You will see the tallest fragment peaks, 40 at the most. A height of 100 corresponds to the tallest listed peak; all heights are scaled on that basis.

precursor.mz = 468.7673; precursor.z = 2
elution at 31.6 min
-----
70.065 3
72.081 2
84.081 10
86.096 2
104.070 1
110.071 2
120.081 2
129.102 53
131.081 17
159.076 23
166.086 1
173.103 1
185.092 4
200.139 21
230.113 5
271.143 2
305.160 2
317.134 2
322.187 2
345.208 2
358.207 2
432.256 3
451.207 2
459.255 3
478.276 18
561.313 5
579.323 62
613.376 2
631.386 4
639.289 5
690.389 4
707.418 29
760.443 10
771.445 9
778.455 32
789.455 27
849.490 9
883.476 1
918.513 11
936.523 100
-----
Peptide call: SAAKTGVRF
Match confidence: high, 99%
Lower-ranked matches: none in contention
Modifications: none; Mass error: +1.3 ppm; Share of listed intensity explained: 75%; Bond coverage: 7 of 8; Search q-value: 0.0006; From protein: Nucleolar and spindle-associated protein 1 (NUSAP1, Q9BXS6); Residues: 276-284; Organism: Homo sapiens
Matched peaks: 72.081 = immonium V | 84.081 = immonium K-17 | 120.081 = immonium F | 131.081 = a2 | 159.076 = b2 | 166.086 = y1 | 200.139 = int. AK | 230.113 = b3 | 305.160 = y2-17 | 322.187 = y2 | 345.208 = y6-18^2+ | 358.207 = b4 | 459.255 = b5 | 478.276 = y4 | 561.313 = y5-18 | 579.323 = y5 | 690.389 = y6-17 | 707.418 = y6 | 760.443 = y7-18 | 771.445 = b8 | 778.455 = y7 | 849.490 = y8 | 936.523 = p

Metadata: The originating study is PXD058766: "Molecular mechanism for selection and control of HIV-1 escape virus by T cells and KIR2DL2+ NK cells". Species in the dataset: Homo sapiens and Human immunodeficiency virus 1. Conditions of this sample: strain: CD4.221-C*12:02; material: B lymphoblastoid cells; treatment: HIV-1 NL4-3 infection; genotype: virus wild type; time: 3 days post infection; extract: HLA class I peptides (W6/32 immunoprecipitation); fraction: odd fraction pool. The peptides were not produced by a protease digestion step. Mass spectrometer: Q Exactive HF.